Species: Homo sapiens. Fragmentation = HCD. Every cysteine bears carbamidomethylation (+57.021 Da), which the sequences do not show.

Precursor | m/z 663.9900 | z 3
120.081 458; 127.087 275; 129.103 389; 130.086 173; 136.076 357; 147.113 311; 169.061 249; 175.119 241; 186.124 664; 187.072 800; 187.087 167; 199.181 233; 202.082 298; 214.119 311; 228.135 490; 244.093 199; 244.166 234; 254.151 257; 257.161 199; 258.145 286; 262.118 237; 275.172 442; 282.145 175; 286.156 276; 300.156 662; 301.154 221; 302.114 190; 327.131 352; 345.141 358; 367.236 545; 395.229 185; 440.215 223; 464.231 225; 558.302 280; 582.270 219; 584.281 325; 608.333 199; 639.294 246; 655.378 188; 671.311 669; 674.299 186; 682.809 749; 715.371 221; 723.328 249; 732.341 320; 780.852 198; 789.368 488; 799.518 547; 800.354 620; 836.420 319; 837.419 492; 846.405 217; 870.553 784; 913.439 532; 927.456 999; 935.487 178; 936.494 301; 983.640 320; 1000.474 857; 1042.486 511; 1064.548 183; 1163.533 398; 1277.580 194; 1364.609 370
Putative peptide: EGLINVSNYSLESGHDQK (confidence 0.99)
Modified residues: none
Calculated mass: 1988.9439 Da
Matched intensity: 55%
Backbone bonds with an ion: 14 of 17
Taxon: Homo sapiens
Precursor neutral mass: 1988.948 Da
Residues whose order the peaks leave open: E1-G2, G14-D16
Annotated peaks:
- 1000.474: y9
- 187.072: b2
- 682.809: y12²⁺
- 671.311: y6
- 186.124: internal NV-CO
- 300.156: b3
- 800.354: y7
- 913.439: y8
- 228.135: internal IN
- 789.368: y14²⁺
- 275.172: y2
- 1163.533: y10
- 129.103: y1-H2O
- 1364.609: y12
- 136.076: immonium Y
- 584.281: y5
- 732.341: y13²⁺
- 147.113: y1
- 214.119: internal NV
- 202.082: internal SN
- 258.145: y2-NH3
- 169.061: b2-H2O
- 639.294: y11²⁺
- 582.270: y10²⁺
- 244.093: internal DQ
- 257.161: y2-H2O
- 780.852: y14-NH3²⁺
- 1277.580: y11
- 674.299: y12-NH3²⁺
- 395.229: b4-H2O
- 282.145: b3-H2O
- 130.086: y1-NH3
- 187.087: y3-NH3²⁺